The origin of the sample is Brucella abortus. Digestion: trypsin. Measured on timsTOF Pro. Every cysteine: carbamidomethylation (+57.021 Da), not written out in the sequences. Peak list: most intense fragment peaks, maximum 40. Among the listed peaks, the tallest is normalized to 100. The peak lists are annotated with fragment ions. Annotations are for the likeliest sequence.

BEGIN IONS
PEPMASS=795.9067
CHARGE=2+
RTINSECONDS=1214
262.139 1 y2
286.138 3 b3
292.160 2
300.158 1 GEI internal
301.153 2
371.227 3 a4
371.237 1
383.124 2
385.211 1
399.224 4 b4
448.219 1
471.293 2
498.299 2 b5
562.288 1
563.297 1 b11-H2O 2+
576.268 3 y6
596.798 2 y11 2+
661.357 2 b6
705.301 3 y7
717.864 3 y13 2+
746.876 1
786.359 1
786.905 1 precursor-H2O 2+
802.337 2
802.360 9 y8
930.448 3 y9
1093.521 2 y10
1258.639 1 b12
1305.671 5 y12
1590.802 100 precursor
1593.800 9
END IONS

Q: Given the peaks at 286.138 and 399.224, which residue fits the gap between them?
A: The two peaks differ by 113.086; this matches leucine or isoleucine (L/I), residue mass 113.084.

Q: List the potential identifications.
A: VGEIVYKPEAGDADK
Probability correct: 0.99

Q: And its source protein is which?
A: Probable transcriptional regulatory protein BruAb1_1702 (BruAb1_1702, Q57BG3), residues 136 to 150.

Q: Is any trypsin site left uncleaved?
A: None were missed.

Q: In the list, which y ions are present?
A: y2, y6, y7, y8, y9, y10, y11, y12 and y13.